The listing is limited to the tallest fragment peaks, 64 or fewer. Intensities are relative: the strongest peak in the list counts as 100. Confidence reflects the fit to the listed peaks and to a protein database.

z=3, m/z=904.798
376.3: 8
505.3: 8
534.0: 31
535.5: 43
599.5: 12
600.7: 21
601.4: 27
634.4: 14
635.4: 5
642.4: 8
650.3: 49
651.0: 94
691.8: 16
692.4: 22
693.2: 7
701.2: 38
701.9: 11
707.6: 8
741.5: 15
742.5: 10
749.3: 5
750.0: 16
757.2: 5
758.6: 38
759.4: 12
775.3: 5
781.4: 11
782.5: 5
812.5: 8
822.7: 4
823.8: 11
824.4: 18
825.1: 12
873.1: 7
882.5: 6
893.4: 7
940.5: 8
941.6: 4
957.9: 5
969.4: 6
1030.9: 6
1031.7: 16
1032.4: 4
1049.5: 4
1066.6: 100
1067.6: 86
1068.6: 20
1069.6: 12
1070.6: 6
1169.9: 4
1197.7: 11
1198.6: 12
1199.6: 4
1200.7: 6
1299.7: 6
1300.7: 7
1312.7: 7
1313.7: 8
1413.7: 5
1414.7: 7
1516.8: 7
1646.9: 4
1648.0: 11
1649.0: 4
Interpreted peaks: 376.3 = y1 +K(tmt), 505.3 = y2 +E, 634.4 = y3 +E, 781.4 = y4 +F, 882.5 = y5 +T, 969.4 = y6 +S, 1066.6 = y7 +P, 534.0 = y7 2+, 1197.7 = y8 +M, 599.5 = y8 2+, 1312.7 = y9 +D, 1413.7 = y10 +T, 707.6 = y10 2+, 822.7 = y12 2+ +MV, 642.4 = b4, 741.5 = b5 +V, 812.5 = b6 +A, 940.5 = b7 +Q, 535.5 = b8 2+ +E, 1200.7 = b9 +M, 1299.7 = b10 +V, 650.3 = b10 2+, 701.2 = b11 2+ +T, 758.6 = b12 2+ +D, 1646.9 = b13 +M, 823.8 = b13 2+, 1049.5 = y7-NH3, 635.4 = y3 isotope, 782.5 = y4 isotope, 941.6 = b7 isotope, 1067.6 = y7 isotope
Candidate: (tmt)-AVEIVAQEMVTDMPSTFEEK(tmt)
Chance of being right: 0.99
Close rivals: none
PTMs: a TMT 6/10/11-plex tag on the N-terminus and a TMT 6/10/11-plex tag on K20 | Matched intensity: 57% | Bonds covered: 16 of 19 | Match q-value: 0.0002 | Neutral mass: 2711.372 Da

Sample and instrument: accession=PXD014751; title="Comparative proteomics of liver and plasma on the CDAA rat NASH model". The specimen is from Rattus norvegicus. Experimental condition: strain: Han Wistar (RjHan:WI); time: 12 weeks on diet; diet: CDAA and CSAA animals mixed in one TMT plex. The proteins underwent trypsin digestion. MS/MS on Orbitrap Fusion Lumos, fragmentation by CID. Fragment m/z values are accurate only to about 0.5.